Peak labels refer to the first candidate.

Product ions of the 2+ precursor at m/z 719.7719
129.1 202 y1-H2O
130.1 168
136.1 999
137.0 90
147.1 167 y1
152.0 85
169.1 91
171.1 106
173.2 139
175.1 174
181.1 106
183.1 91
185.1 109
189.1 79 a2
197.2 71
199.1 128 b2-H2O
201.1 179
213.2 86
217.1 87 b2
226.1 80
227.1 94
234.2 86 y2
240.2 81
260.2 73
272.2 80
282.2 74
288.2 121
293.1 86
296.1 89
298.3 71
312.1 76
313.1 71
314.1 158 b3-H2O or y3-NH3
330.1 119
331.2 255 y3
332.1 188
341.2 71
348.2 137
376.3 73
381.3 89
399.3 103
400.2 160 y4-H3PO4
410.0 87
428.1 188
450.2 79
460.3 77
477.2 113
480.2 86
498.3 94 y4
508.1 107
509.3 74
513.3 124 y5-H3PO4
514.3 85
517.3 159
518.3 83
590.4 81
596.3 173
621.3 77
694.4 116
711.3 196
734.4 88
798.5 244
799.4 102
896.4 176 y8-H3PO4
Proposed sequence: ESDLS[Phospho]DTLS[Phospho]PSK (confidence 0.55) / ESDLSDT[Phospho]LS[Phospho]PSK (confidence 0.40)
Protein's organism: Mus musculus

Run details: The sample was prepared from Mus musculus. For these measurements the instrument was Orbitrap Fusion Lumos. Expect fragment mass errors of up to 0.5 m/z.